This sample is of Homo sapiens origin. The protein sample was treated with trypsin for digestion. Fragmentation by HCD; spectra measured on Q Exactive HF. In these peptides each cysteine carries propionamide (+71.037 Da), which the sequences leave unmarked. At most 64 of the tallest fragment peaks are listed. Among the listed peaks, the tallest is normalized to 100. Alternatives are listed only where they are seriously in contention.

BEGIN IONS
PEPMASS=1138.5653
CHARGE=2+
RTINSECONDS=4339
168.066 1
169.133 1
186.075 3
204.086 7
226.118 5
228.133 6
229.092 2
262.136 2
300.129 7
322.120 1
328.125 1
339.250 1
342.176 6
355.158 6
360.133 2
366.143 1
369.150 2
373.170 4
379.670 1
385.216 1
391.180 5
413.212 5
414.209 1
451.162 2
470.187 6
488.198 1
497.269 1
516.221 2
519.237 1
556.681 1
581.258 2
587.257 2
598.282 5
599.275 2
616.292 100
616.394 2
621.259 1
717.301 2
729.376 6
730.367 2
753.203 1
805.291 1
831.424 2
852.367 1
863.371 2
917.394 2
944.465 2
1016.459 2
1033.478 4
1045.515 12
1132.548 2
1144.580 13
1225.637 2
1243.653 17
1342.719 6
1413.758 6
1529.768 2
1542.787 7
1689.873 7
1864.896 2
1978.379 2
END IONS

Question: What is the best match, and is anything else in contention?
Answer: {"INNACFEAVVVTNTIPQEDK": "high"}

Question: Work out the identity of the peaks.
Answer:
  262.136 y2 +DK
  391.180 y3 +E
  519.237 y4 +Q
  616.292 y5 +P
  729.376 y6 +I
  944.465 y8 +NT
  1045.515 y9 +T
  1144.580 y10 +V
  1243.653 y11 +V
  1342.719 y12 +V
  1413.758 y13 +A
  1542.787 y14 +E
  1689.873 y15 +F
  228.133 b2 +IN
  342.176 b3 +N
  413.212 b4 +A
  587.257 b5 +C
  863.371 b7 +FE
  1033.478 b9 +AV
  1132.548 b10 +V
  373.170 y3-18
  598.282 y5-18
  599.275 y5-17
  1225.637 y11-18
  717.301 b6-17
  1016.459 b9-17
  385.216 a4
  226.118 internal PQ
  229.092 internal NN
  300.129 internal NNA
  322.120 internal CF
  355.158 internal PQE
  360.133 internal NAC
  451.162 internal CFE
  470.187 internal PQED